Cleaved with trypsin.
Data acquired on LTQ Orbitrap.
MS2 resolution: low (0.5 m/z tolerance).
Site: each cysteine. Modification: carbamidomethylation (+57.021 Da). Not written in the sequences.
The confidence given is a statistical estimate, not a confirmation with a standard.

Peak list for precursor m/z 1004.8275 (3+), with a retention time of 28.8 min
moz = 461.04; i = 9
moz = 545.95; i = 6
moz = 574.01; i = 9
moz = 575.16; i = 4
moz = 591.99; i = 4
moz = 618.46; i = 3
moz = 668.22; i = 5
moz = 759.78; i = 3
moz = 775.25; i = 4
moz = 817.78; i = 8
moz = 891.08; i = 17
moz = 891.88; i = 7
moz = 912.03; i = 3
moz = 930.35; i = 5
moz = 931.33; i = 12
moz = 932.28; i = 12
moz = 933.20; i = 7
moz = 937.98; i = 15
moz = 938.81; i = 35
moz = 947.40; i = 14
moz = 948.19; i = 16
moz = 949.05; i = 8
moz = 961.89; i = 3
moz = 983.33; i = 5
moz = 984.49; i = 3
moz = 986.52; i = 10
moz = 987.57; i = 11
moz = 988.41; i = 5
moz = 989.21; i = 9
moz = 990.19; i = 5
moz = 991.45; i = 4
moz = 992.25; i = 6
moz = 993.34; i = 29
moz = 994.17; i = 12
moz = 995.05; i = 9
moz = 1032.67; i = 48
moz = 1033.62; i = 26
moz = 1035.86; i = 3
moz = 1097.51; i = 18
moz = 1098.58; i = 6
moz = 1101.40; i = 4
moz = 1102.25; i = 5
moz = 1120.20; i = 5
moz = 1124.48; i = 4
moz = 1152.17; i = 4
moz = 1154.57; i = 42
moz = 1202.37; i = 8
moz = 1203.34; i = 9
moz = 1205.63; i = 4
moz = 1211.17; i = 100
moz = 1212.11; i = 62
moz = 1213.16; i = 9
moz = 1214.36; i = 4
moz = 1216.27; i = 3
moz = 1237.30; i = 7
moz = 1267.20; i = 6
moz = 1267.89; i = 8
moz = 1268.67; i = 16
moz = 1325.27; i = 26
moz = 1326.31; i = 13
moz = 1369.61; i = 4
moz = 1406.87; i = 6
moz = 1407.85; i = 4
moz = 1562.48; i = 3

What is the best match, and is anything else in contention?
EAYDINNEGLLFDALVDGEKVTCVATR
Assignment confidence: near certain, 99%

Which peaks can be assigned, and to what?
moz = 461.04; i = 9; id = b4-H2O
moz = 545.95; i = 6; id = ?
moz = 574.01; i = 9; id = ?
moz = 575.16; i = 4; id = ?
moz = 591.99; i = 4; id = ?
moz = 618.46; i = 3; id = y11++
moz = 668.22; i = 5; id = ?
moz = 759.78; i = 3; id = ?
moz = 775.25; i = 4; id = ?
moz = 817.78; i = 8; id = y15++
moz = 891.08; i = 17; id = y16++
moz = 891.88; i = 7; id = ?
moz = 912.03; i = 3; id = ?
moz = 930.35; i = 5; id = ?
moz = 931.33; i = 12; id = b8-H2O
moz = 932.28; i = 12; id = ?
moz = 933.20; i = 7; id = ?
moz = 937.98; i = 15; id = b17-H2O++
moz = 938.81; i = 35; id = ?
moz = 947.40; i = 14; id = y17++ or b17++
moz = 948.19; i = 16; id = ?
moz = 949.05; i = 8; id = ?
moz = 961.89; i = 3; id = ?
moz = 983.33; i = 5; id = ?
moz = 984.49; i = 3; id = ?
moz = 986.52; i = 10; id = ?
moz = 987.57; i = 11; id = ?
moz = 988.41; i = 5; id = ?
moz = 989.21; i = 9; id = ?
moz = 990.19; i = 5; id = ?
moz = 991.45; i = 4; id = ?
moz = 992.25; i = 6; id = ?
moz = 993.34; i = 29; id = ?
moz = 994.17; i = 12; id = ?
moz = 995.05; i = 9; id = ?
moz = 1032.67; i = 48; id = y19++
moz = 1033.62; i = 26; id = ?
moz = 1035.86; i = 3; id = ?
moz = 1097.51; i = 18; id = y20++
moz = 1098.58; i = 6; id = ?
moz = 1101.40; i = 4; id = b10-H2O
moz = 1102.25; i = 5; id = ?
moz = 1120.20; i = 5; id = ?
moz = 1124.48; i = 4; id = ?
moz = 1152.17; i = 4; id = ?
moz = 1154.57; i = 42; id = y21++
moz = 1202.37; i = 8; id = y22-H2O++
moz = 1203.34; i = 9; id = ?
moz = 1205.63; i = 4; id = ?
moz = 1211.17; i = 100; id = y22++
moz = 1212.11; i = 62; id = ?
moz = 1213.16; i = 9; id = ?
moz = 1214.36; i = 4; id = ?
moz = 1216.27; i = 3; id = ?
moz = 1237.30; i = 7; id = ?
moz = 1267.20; i = 6; id = ?
moz = 1267.89; i = 8; id = y23++
moz = 1268.67; i = 16; id = ?
moz = 1325.27; i = 26; id = ?
moz = 1326.31; i = 13; id = ?
moz = 1369.61; i = 4; id = ?
moz = 1406.87; i = 6; id = y25++
moz = 1407.85; i = 4; id = ?
moz = 1562.48; i = 3; id = ?

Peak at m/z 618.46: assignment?
For m/z 618.46, the assignment is y11++: the last 11 residues (DGEKVTCVATR), charge 2+.

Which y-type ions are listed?
y11, y15, y16, y19, y20, y21, y22, y23 and y25.

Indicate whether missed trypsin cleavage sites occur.
Count: 1. Location: after K20.

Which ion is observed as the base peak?
The ion at m/z 1211.17 is y22++, corresponding to the last 22 residues (NNEGLLFDALVDGEKVTCVATR), charge 2+.